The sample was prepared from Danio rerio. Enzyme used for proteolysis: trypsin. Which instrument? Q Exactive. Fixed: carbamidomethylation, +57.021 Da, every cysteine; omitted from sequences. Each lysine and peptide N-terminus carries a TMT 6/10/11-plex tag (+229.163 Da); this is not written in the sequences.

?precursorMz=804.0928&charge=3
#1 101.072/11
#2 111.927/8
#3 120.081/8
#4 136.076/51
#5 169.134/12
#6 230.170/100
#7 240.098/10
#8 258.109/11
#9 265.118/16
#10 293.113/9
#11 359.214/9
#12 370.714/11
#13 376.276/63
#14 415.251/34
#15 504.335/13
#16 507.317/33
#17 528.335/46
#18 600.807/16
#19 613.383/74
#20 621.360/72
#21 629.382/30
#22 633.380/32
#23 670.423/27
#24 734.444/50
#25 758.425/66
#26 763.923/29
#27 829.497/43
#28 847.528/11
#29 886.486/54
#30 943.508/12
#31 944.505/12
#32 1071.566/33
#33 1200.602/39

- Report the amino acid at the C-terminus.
  Lysine (K).

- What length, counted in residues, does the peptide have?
  Its length is 17 residues.

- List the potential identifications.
  ANITEQGQEYEALLNMK (very high)

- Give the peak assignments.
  {"whole tag": 230.170, "y(3)": 621.360, "b(5)": 758.425, "y(1)": 376.276, "b(6)": 886.486, "immonium Y": 136.076, "y(4)": 734.444, "b(3)": 528.335, "b(9)": 1200.602, "b(2)": 415.251, "y(2)": 507.317, "b(8)": 1071.566, "b(4)": 629.382, "internal EY-CO": 265.118, "b(7) isotope": 944.505, "b(7)": 943.508, "y(5)": 847.528, "internal EQ": 258.109, "immonium Q": 101.072, "internal EQ-H2O": 240.098, "y(4)-NH3 2+": 359.214, "internal EY": 293.113}

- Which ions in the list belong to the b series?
  b2, b3, b4, b5, b6, b7, b8 and b9.

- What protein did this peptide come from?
  Keratin, type I cytoskeletal 18b (krt18b, Q6PHE4), residues 362 to 378.

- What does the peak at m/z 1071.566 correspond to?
  m/z 1071.566 is due to b(8), that is, the first 8 residues (ANITEQGQ), charge 1+.